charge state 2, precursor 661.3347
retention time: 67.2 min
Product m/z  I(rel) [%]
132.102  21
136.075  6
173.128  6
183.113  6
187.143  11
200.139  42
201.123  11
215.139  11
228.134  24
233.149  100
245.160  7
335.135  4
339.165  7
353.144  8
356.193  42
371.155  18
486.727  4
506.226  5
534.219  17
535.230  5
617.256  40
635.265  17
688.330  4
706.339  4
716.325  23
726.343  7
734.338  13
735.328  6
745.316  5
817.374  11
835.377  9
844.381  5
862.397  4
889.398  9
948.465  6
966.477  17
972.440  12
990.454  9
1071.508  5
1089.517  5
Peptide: NLQPGSEYTVTL
Probability correct: 0.99
Other candidates: nothing close
Modifications: none
Elemental formula: C58H92N14O21
Calculated mass: 1320.6561 Da
Error: -1.0 ppm
Matched intensity: 70%
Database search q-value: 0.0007
Protein's organism: Rattus norvegicus
Precursor neutral mass: 1320.655 Da
Termini: one end was not made by the enzyme
Residues whose order the peaks leave open: N1-L2, P4-E7
Marked peaks:
- y2, 233.149
- b3, 356.193
- a2, 200.139
- b2, 228.134
- y1, 132.102
- int. PGSE, 371.155
- y9, 966.477
- int. PGSEYT, 635.265
- int. PGSEY, 534.219
- b9-H2O, 972.440
- int. TV, 201.123
- y2-H2O, 215.139
- b9, 990.454
- b8, 889.398
- b7, 726.343
- b3-NH3, 339.165
- immonium Y, 136.075
- int. TV-CO, 173.128
- y9-H2O, 948.465
- int. TV-H2O, 183.113
- b10, 1089.517
- b10-H2O, 1071.508

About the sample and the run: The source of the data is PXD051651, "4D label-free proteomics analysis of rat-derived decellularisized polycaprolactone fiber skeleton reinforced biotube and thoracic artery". Source organism: Rattus norvegicus. Sample conditions: material: decellularized polycaprolactone fiber reinforced biotube. Protein digestion was performed with trypsin. Fragmentation was carried out by HCD, with Orbitrap Fusion as the instrument.